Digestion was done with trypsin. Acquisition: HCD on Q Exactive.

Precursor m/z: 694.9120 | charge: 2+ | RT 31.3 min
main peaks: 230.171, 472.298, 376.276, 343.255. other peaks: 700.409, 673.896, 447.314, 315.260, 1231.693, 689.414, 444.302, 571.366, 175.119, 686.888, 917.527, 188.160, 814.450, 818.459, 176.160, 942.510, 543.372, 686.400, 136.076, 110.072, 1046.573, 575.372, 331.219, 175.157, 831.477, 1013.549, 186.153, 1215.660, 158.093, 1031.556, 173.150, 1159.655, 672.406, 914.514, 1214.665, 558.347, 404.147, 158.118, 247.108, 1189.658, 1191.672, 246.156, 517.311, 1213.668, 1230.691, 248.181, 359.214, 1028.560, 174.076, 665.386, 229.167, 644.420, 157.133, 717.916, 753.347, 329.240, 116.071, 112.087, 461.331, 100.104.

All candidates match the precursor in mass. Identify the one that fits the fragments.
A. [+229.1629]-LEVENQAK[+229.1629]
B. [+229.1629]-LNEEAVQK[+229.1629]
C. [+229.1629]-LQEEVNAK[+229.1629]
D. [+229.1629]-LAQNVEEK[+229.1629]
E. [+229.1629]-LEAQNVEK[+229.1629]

[+229.1629]-LEVENQAK[+229.1629], option A.

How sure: 0.99
Fragment matches: 230.171 intact tag, 315.260 a1, 343.255 b1, 376.276 y1, 444.302 a2, 447.314 y2, 472.298 b2, 543.372 a3, 558.347 y3-NH3, 571.366 b3, 575.372 y3, 686.400 prec-NH3 2+, 689.414 y4, 700.409 b4, 814.450 b5, 818.459 y5, 914.514 a6, 917.527 y6, 942.510 b6, 1013.549 b7, 1028.560 y7-H2O, 1046.573 y7